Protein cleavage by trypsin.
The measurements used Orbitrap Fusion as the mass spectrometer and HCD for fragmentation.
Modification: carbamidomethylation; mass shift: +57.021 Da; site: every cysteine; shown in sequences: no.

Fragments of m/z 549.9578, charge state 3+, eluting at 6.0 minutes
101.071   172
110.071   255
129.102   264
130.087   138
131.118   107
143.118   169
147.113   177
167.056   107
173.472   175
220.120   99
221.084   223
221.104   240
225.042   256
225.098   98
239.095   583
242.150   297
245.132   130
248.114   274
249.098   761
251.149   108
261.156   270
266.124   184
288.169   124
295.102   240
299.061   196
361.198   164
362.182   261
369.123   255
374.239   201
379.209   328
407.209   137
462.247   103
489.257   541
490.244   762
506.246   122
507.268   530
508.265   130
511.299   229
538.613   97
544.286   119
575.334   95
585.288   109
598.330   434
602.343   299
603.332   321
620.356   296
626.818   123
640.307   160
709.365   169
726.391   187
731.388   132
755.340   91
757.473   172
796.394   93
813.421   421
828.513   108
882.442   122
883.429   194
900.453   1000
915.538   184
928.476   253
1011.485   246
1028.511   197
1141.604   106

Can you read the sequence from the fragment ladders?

Given a precursor m/z of 549.9578 and a charge of 3+, the neutral mass equals 1646.852 Da.

y-ion series, C-terminus onward, starting at 19.018 (water plus a proton):
y1 147.113: +128.095 = K
y2 261.156: +114.043 = N
y3 374.239: +113.083 = L/I
y4 511.299: +137.060 = H
y5 598.330: +87.031 = S
y6 726.391: +128.061 = Q
y7 813.421: +87.030 = S
y8 900.453: +87.032 = S
y9 1028.511: +128.058 = Q
y10 1141.604: +113.093 = L/I
Interval from the last y ion to the full peptide (MH+): 506.25 = an open gap

b-ion series, N-terminus onward, starting at 1.007 (a proton):
b2 266.124: +265.117 = a gap consistent with H + Q
b3 379.209: +113.085 = L/I
b4 507.268: +128.059 = Q
b5 620.356: +113.088 = L/I

These steps get as far as <265.117>LQLQSSQSHLNK, leaving the gaps open. Each L may be isoleucine.

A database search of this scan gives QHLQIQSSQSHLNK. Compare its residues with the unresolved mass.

Gap 265.117 -> QH (265.117)
Total: 1646.849 Da calculated, 1646.852 Da from the precursor.

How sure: 99%
Interpreted peaks: 147.113 y1; 261.156 y2; 374.239 y3; 511.299 y4; 598.330 y5; 726.391 y6; 813.421 y7; 900.453 y8; 1028.511 y9; 1141.604 y10; 266.124 b2; 379.209 b3; 507.268 b4; 620.356 b5; 129.102 y1-H2O; 130.087 y1-NH3; 709.365 y6-NH3; 796.394 y7-NH3; 882.442 y8-H2O; 883.429 y8-NH3; 1011.485 y9-NH3; 506.246 y9-NH3++; 626.818 y11-NH3++; 248.114 b2-H2O; 249.098 b2-NH3; 361.198 b3-H2O; 362.182 b3-NH3; 489.257 b4-H2O; 490.244 b4-NH3; 245.132 b4-H2O++; 602.343 b5-H2O; 731.388 b6-NH3; 101.071 a1; 544.286 parent-NH3+++; 225.098 SH internal; 242.150 LQ internal; 251.149 HL internal; 110.071 imm H